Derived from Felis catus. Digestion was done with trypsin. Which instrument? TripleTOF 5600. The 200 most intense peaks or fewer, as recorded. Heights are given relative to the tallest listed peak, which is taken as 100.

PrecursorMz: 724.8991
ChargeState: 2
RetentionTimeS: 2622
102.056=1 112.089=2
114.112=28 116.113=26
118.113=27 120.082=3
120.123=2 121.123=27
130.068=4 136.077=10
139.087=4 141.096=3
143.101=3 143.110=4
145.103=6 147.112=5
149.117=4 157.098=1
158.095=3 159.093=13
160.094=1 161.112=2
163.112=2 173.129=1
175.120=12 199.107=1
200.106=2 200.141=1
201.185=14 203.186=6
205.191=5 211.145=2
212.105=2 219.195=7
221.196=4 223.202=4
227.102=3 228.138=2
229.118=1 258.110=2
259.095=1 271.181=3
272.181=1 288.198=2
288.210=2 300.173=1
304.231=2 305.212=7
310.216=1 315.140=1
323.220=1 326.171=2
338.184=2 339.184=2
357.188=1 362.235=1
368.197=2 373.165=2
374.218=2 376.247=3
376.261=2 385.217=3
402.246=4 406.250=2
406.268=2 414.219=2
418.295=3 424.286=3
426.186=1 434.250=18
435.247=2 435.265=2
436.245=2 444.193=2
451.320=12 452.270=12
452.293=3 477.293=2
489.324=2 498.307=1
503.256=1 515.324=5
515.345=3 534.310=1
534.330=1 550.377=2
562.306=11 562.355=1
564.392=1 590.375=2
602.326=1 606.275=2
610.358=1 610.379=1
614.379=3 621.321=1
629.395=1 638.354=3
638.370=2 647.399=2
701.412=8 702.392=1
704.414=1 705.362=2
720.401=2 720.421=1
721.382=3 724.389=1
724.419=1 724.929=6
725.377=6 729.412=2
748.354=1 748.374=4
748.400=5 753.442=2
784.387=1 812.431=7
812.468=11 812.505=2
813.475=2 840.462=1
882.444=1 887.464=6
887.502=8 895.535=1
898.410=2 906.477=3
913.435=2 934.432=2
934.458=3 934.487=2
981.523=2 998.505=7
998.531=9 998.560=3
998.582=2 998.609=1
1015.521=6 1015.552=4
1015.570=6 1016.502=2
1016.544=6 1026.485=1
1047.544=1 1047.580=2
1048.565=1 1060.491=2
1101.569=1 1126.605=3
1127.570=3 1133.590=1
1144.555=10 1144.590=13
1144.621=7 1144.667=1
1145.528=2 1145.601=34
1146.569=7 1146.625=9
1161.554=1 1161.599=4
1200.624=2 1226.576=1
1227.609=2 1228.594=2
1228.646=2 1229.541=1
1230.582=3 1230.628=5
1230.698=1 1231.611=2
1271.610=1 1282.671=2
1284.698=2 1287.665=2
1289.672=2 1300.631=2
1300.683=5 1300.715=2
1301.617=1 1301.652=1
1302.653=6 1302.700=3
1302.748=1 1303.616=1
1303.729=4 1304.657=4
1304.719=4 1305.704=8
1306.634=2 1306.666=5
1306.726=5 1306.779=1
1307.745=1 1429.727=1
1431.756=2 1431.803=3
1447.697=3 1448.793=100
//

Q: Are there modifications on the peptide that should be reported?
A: Yes, it is modified: an iTRAQ 8-plex tag on the N-terminus.

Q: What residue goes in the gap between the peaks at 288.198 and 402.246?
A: The distance between the peaks is 114.048, which fits the residue mass of asparagine (N), 114.043.

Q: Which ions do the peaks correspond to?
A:
imm. E: 102.056
reporter: 114.112
reporter: 116.113
reporter: 118.113
reporter: 120.123
reporter: 121.123
y1-NH3: 158.095
imm. W: 159.093
imm. W M+1: 160.094
y1: 175.120
y2-NH3: 271.181
y2: 288.198
cleaved tag: 305.212
y3-NH3: 385.217
y3: 402.246
a1: 406.268
b1: 434.250
y4-NH3: 498.307
y4: 515.324
a2: 534.310
b2: 562.306
y5: 701.412
a3: 720.401
b3: 748.400
y6: 887.502
a4: 906.477
b4: 934.458
y7-NH3: 998.531
y7: 1015.552
b5: 1047.544
b6-NH3: 1144.590
b6: 1161.599
p: 1448.793

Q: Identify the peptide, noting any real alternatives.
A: {"(itraq8)-EQWWLNLR": 0.99}

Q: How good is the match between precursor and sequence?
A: -2.9 ppm, based on a calculated m/z of 724.9012.

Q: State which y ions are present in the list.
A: y1, y2, y3, y4, y5, y6 and y7.

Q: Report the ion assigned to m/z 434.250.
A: m/z 434.250 corresponds to b1, i.e. the first residue (E), charge 1+.

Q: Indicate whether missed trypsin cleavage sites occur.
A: No missed sites.